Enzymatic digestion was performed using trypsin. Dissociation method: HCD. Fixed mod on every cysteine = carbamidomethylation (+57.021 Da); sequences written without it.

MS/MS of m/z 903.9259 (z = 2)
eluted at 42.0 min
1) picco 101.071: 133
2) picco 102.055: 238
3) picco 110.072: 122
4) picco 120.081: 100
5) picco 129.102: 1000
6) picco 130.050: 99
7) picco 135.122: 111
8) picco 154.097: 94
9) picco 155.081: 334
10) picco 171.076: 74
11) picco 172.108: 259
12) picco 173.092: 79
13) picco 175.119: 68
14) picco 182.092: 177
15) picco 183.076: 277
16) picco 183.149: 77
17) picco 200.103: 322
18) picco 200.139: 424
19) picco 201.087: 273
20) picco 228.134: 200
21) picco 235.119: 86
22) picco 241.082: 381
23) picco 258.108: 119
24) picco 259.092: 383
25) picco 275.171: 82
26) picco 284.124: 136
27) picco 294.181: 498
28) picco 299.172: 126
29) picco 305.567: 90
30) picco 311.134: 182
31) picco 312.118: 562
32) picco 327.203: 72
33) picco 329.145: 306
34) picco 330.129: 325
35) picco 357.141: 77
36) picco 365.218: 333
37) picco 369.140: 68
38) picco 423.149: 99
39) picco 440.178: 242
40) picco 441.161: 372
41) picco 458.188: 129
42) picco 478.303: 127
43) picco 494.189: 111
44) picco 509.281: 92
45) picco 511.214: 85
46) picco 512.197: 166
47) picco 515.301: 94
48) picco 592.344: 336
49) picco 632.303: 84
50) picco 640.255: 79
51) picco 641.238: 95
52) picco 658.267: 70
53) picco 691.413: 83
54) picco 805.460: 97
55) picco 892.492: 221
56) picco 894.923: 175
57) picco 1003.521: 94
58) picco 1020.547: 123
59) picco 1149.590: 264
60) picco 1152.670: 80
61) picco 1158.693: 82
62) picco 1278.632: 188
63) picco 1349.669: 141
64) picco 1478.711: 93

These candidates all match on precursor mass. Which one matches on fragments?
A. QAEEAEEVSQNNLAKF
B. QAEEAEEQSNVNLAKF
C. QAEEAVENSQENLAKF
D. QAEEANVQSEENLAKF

QAEEAEEQSNVNLAKF (B).

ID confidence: 0.99
Peak assignments:
b3-NH3: 312.118
y2: 294.181
int(AK): 200.139
int(EE): 259.092
int(EE-H2O): 241.082
b4-NH3: 441.161
y5: 592.344
y3: 365.218
int(AEE): 330.129
b2: 200.103
b3: 329.145
b2-NH3: 183.076
int(AE): 201.087
y10: 1149.590
a2: 172.108
b4-H2O: 440.178
imm(E): 102.055
y8: 892.492
int(NL): 228.134
y11: 1278.632
b3-H2O: 311.134
b2-H2O: 182.092
precursor-H2O²⁺: 894.923
b5-NH3: 512.197
y12: 1349.669
a1: 101.071
b4: 458.188
y4: 478.303
int(NLA): 299.172
y9: 1020.547
int(EQ): 258.108
imm(F): 120.081
y7: 805.460
b6-NH3: 641.238
y9-NH3: 1003.521
y13: 1478.711
b5-H2O: 511.214
y6: 691.413
b6-H2O: 640.255
int(AE-CO): 173.092
int(VNL): 327.203
b6: 658.267